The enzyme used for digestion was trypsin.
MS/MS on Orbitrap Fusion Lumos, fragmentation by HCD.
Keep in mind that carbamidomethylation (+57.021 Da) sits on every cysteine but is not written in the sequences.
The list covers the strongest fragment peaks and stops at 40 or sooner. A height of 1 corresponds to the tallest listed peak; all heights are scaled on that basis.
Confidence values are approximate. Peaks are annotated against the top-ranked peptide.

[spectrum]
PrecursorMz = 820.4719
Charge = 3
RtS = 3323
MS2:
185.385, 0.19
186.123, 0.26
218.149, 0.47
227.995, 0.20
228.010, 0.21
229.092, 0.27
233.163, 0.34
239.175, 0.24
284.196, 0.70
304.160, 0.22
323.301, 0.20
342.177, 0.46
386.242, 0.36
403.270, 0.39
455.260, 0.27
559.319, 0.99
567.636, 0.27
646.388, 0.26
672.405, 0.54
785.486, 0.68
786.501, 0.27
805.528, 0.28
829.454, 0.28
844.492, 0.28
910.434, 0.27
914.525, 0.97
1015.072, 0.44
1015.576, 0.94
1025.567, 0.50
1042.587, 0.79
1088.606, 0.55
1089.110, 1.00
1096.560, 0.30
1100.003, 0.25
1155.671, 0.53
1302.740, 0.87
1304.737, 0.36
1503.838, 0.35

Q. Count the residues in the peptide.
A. It contains 24 residues.

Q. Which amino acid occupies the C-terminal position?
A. Lysine [K].

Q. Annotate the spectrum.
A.
mz,ion
218.149,y2+ +AK
559.319,y5+ +NNI
672.405,y6+ +I
785.486,y7+ +L
914.525,y8+ +E
1042.587,y9+ +Q
1155.671,y10+ +I
1302.740,y11+ +F
844.492,y15++
1015.072,y20++
1088.606,y21++ +F
284.196,b3+ +IGL
829.454,b10+
1304.737,b14+
1025.567,y9-NH3+
186.123,internal GK
229.092,internal NN
342.177,internal INN
455.260,internal LINN
1015.576,y20++ M+1
1089.110,y21++ M+1

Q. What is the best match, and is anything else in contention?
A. IGLFGGAGVGKTVFIQELINNIAK, 99%

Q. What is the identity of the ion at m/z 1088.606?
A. Peak at m/z 1088.606, assigned y21++: the last 21 residues (FGGAGVGKTVFIQELINNIAK), charge 2+.